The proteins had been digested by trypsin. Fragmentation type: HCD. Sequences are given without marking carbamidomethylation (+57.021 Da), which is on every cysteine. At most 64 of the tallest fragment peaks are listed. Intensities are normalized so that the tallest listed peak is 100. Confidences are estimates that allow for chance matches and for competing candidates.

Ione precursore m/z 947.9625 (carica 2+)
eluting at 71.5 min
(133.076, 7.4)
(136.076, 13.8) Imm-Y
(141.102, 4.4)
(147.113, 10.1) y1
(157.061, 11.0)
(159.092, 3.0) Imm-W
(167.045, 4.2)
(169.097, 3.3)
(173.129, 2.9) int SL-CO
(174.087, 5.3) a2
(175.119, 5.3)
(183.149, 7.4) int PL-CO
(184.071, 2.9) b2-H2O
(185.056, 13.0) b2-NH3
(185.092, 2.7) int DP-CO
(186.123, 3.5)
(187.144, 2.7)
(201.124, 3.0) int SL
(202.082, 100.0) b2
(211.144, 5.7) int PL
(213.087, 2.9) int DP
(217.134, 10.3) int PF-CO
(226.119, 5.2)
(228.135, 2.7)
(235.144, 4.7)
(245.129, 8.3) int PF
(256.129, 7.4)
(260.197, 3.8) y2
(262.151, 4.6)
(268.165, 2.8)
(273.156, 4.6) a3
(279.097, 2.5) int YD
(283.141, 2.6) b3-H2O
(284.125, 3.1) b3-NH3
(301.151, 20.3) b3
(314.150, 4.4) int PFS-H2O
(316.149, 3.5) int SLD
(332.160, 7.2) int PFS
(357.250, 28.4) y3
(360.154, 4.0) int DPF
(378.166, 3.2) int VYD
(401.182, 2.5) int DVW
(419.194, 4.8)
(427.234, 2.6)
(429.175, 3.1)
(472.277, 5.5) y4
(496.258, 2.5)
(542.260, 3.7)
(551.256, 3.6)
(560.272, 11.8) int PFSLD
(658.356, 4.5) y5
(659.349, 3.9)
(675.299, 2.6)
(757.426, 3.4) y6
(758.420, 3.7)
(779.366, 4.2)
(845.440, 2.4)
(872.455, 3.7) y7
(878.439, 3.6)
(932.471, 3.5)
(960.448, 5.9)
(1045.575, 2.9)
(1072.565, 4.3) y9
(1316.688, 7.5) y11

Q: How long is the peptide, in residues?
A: The peptide is 16 residues long.

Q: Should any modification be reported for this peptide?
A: Negative.

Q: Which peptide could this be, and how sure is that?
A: SNVYDPFSLDVWDPLK (99%)

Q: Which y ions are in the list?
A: y1, y2, y3, y4, y5, y6, y7, y9 and y11.